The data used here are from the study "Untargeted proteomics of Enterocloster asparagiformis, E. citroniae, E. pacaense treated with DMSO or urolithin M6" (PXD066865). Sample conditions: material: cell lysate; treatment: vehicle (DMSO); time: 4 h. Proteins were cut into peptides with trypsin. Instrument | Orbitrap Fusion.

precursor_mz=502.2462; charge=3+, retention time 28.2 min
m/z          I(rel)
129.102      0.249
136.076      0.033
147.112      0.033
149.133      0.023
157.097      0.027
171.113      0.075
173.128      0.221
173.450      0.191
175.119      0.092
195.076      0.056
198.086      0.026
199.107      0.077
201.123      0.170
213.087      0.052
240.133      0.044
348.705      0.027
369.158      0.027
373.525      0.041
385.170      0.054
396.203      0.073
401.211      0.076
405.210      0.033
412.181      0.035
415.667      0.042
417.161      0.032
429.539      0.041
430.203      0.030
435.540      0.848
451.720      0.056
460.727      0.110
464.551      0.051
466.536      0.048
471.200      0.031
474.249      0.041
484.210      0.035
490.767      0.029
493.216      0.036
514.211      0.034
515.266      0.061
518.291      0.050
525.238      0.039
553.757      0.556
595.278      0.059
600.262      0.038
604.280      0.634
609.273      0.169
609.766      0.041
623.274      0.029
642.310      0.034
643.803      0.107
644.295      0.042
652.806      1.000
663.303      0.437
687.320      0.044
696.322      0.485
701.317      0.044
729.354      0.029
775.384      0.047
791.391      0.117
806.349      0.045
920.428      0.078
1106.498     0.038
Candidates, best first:
  ISPTGEEKGGGSTER (99%)
Modifications: none; Molecular formula: C60H101N19O26; Theoretical neutral mass: 1503.7165 Da; Error: +0.2 ppm; Explained intensity: 74%; Bond coverage: 10 of 14; Order taken from the database: G9-S12, T13-E14
Annotated peaks: 652.806 y(13)++, 435.540 y(13)+++, 604.280 y(12)++, 553.757 y(11)++, 696.322 y(14)++, 663.303 y(7), 173.128 a(2), 201.123 b(2), 791.391 y(8), 460.727 y(9)++, 643.803 y(13)-H2O++, 175.119 y(1), 199.107 int. PT, 171.113 int. PT-CO, 396.203 y(8)++, 595.278 y(12)-H2O++, 451.720 y(9)-H2O++, 385.170 int. PTGE, 464.551 y(14)+++, 687.320 y(14)-H2O++, 644.295 y(13)-NH3++, 525.238 y(10)++, 1106.498 y(11), 642.310 int. PTGEEK, 514.211 int. PTGEE, 405.210 y(3), 417.161 int. TGEE